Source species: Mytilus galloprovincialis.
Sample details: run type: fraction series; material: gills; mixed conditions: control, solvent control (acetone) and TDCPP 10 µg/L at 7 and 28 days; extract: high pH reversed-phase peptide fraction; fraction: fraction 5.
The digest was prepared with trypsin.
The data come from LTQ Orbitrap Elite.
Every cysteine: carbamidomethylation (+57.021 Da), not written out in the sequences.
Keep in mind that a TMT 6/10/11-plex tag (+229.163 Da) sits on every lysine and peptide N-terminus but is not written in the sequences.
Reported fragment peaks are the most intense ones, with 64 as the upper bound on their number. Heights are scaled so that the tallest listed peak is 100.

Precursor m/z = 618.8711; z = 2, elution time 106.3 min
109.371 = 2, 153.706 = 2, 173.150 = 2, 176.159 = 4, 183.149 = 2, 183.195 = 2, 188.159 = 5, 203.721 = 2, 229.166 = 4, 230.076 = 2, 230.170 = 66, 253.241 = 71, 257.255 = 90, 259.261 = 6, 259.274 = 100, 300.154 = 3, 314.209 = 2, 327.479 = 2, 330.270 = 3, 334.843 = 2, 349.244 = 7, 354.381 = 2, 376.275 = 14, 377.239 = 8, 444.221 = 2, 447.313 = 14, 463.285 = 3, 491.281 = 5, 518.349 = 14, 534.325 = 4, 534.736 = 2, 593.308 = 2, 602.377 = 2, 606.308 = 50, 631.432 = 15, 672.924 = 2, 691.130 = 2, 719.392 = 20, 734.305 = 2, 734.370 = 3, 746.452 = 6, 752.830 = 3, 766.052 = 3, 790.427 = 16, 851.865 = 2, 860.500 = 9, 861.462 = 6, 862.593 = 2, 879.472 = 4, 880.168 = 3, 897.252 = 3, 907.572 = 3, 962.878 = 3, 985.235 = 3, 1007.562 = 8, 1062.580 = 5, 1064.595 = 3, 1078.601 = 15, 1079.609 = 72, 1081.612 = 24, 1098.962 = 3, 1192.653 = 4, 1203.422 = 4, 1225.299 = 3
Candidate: FNDLAAK
Probability: 0.99
PTMs: only the fixed ones | Formula: C51[13C]8H95N11[15N]2O15 | Bonds covered: 6 of 6 | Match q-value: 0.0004 | Protein's organism: Mytilus galloprovincialis
What each peak is:
m/z 230.17: tag ion
m/z 300.15: int DLA
m/z 349.24: a1
m/z 376.28: y1
m/z 377.24: b1
m/z 447.31: y2
m/z 463.29: a2
m/z 491.28: b2
m/z 518.35: y3
m/z 606.31: b3
m/z 631.43: y4
m/z 719.39: b4
m/z 746.45: y5
m/z 790.43: b5
m/z 860.50: y6
m/z 861.46: b6